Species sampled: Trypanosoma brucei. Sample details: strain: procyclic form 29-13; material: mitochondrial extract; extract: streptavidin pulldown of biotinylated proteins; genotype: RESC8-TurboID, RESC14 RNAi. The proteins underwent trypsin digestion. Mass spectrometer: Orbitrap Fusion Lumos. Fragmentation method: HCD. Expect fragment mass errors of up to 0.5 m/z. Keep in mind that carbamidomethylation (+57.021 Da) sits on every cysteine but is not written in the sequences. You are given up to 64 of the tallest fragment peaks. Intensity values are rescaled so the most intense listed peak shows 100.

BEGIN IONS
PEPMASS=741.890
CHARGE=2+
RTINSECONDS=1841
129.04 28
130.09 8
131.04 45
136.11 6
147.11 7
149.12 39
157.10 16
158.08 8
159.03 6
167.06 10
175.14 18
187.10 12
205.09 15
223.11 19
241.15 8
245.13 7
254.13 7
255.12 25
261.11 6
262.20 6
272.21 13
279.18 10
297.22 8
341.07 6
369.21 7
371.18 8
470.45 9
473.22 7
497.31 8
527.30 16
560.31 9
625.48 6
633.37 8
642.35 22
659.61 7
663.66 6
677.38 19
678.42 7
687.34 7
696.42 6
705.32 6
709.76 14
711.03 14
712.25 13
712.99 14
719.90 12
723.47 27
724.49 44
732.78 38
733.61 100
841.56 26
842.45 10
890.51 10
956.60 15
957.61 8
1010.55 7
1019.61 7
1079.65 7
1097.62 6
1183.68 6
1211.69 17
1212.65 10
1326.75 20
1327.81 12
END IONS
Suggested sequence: RPTGDDLIAASNPR [0.99]
Elemental formula: C61H103N21O22 | Monoisotopic mass: 1481.7587 Da | Share of listed intensity explained: 35% | Protein match: Peroxisome assembly protein, putative (Tb10.61.0440, Q387S9) | Location: 262-275 | Taxon: Trypanosoma brucei | Neutral mass: 1481.765 Da | Residues whose order the peaks leave open: P2-D5, L7-A10
Peak annotations: 732.78 (p-H2O(2+)), 129.04 (a1), 841.56 (y8), 255.12 (y2-NH3), 642.35 (b6), 1326.75 (y13), 175.14 (y1), 1211.69 (b12), 527.30 (b5), 157.10 (y1-H2O), 956.60 (y9), 272.21 (y2), 1327.81 (y13 isotope), 842.45 (y8 isotope), 957.61 (y9 isotope), 1079.65 (b11-H2O), 369.21 (y3-NH3), 1010.55 (b10), 473.22 (y4), 1183.68 (a12), 1097.62 (b11)